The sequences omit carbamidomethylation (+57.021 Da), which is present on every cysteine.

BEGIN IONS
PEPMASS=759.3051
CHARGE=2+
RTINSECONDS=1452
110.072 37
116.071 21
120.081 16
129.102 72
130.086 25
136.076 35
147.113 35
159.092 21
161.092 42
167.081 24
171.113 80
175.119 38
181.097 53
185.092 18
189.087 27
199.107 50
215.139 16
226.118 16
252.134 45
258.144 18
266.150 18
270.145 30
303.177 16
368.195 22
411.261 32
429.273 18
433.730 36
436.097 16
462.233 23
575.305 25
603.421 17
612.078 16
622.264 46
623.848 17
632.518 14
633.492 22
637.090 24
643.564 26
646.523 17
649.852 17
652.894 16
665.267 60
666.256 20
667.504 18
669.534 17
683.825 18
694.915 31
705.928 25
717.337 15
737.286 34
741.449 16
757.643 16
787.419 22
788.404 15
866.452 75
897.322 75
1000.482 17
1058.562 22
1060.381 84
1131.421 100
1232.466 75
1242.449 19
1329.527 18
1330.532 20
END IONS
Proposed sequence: TSPTAYCDCWEK
Conf.: almost certain, 99%
Elemental formula: C64H92N16O23S2
Monoisotopic mass: 1516.5963 Da
Explained intensity: 47%
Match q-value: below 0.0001
Organism: Homo sapiens
Neutral mass: 1516.596 Da
Fragment annotation: y1-H2O = 129.102, y1-NH3 = 130.086, Imm-Y = 136.076, y1 = 147.113, Imm-W = 159.092, a2 = 161.092, b2 = 189.087, internal PTA-H2O = 252.134, a3 = 258.144, internal PTA = 270.145, internal CDC = 436.097, y3 = 462.233, y4 = 622.264, y10++ = 665.267, y5 = 737.286, y6 = 897.322, y7 = 1060.381, y8 = 1131.421, y9 = 1232.466, b10 = 1242.449, y10 = 1329.527, y10 13C = 1330.532

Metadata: Derived from Homo sapiens. The sample: strain: HEK293T; material: cells; treatment: paclitaxel (mitotic arrest); time: mitosis; medium: DMEM with 10% fetal bovine serum; extract: anti-FLAG immunoprecipitation, in-gel digest. Enzymatic digestion was performed using trypsin. Acquisition details: instrument Q Exactive HF, fragmentation HCD.